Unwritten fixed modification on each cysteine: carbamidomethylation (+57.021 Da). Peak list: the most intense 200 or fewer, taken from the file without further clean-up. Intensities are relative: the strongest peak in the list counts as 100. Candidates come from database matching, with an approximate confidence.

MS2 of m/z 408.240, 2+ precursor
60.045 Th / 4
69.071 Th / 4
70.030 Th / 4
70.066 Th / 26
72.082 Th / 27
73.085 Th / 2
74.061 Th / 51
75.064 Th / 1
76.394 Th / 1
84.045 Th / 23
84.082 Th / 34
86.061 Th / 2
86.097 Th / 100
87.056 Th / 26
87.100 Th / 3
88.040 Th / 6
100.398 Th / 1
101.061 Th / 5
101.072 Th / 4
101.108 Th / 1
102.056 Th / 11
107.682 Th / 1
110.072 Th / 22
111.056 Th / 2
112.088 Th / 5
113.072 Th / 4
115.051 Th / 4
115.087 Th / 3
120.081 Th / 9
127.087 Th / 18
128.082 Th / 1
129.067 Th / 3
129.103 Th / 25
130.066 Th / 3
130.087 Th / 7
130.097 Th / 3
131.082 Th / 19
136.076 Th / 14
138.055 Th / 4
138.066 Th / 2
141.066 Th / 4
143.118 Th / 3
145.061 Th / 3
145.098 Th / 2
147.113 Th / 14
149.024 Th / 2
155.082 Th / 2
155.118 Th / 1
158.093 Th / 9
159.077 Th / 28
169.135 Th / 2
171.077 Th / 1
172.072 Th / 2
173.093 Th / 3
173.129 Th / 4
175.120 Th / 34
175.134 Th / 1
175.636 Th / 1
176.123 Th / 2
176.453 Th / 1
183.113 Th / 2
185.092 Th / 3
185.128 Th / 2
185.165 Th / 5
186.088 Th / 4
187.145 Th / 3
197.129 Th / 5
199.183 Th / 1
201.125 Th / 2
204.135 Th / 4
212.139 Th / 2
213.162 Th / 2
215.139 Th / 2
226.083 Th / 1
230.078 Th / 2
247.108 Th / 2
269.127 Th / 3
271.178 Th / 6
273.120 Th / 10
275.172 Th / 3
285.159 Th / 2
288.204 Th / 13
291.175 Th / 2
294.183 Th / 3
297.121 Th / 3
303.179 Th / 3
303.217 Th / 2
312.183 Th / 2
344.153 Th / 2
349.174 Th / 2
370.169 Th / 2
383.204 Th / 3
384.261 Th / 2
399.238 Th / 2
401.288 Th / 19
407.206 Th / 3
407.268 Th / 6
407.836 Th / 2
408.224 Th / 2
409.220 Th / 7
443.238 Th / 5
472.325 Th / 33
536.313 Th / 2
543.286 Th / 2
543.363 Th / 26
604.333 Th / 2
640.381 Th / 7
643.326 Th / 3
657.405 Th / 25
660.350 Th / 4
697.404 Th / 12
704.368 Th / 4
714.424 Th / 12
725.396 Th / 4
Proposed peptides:
1. TGNAAILR | 0.99
Modifications: none
Calculated mass: 814.4661 Da
Bond coverage: 7 of 7
Source protein: Gamma-glutamyl phosphate reductase (proA, A0AAW6NWX2)
Residues: 136-143
Protein's organism: Enterobacter cloacae
Order taken from the database: none
Peak assignments: y1 175.120, y2 288.204, y3 401.288, y4 472.325, y5 543.363, y6 657.405, y7 714.424, b2 159.077, b3 273.120, y1-NH3 158.093, y2-NH3 271.178, y3-NH3 384.261, y6-NH3 640.381, y7-NH3 697.404, b2-H2O 141.066, a1 74.061, a2 131.082, p-H2O^2 399.238, int GN 172.072, int AI 185.128, int NA 186.088, L/I immonium 86.097, N immonium 87.056, R-NH3 immonium 112.088, a1 13C 75.064, L/I immonium 13C 87.100, y1 13C 176.123

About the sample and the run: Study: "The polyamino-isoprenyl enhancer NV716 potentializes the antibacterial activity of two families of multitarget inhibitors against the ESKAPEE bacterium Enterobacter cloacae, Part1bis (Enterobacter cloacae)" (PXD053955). Biological source: Enterobacter cloacae. Experimental condition: strain: ATCC 23355; material: cell lysate; extract: streptavidin enrichment of click-labelled proteins. Digestion protease: trypsin. Tandem mass spectra were obtained on Q Exactive Plus. The software merged each recognised isotope cluster into one peak at charge 1.